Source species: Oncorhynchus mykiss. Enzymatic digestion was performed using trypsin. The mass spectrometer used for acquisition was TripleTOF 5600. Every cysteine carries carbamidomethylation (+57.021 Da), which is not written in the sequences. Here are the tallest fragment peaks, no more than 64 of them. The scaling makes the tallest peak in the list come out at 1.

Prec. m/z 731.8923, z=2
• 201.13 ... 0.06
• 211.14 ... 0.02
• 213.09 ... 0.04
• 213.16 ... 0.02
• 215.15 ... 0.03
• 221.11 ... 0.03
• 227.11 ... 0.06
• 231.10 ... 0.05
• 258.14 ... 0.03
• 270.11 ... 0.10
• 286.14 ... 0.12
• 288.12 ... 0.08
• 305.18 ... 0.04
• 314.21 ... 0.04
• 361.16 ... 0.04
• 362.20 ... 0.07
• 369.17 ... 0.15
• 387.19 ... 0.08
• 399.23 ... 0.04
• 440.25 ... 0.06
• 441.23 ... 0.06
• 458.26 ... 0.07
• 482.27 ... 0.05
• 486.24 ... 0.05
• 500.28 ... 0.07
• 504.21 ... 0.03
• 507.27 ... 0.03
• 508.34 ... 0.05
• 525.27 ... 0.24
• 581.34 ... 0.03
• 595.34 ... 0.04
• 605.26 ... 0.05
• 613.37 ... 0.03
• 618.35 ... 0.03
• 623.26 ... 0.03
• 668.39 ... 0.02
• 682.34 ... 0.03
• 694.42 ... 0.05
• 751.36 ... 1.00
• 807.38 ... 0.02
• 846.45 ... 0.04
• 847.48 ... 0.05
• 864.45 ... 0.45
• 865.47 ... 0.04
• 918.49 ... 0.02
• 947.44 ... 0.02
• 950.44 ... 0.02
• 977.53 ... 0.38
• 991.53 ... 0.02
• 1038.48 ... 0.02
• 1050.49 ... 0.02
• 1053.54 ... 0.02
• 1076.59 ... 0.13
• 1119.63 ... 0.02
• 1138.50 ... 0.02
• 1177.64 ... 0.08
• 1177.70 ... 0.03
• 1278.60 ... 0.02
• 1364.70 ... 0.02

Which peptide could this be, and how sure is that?
VGETVLLPEYGGTK
Match probability: 99%

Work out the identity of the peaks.
305.18 is y3, 362.20 is y4, 525.27 is y5, 751.36 is y7, 864.45 is y8, 977.53 is y9, 1076.59 is y10, 1177.64 is y11, 286.14 is b3, 387.19 is b4, 846.45 is y8-H2O, 369.17 is b4-H2O, 694.42 is b7-H2O, 201.13 is internal TV, 211.14 is internal LP, 270.11 is internal GET-H2O, 288.12 is internal GET, 504.21 is internal PEYGG, 605.26 is internal PEYGGT

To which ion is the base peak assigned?
m/z 751.36 is due to y7, that is, the last 7 residues (PEYGGTK), charge 1+.

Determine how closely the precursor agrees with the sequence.
Referenced to the computed m/z of 731.8930, the error is -1.0 ppm.

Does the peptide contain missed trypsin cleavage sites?
No missed cleavages.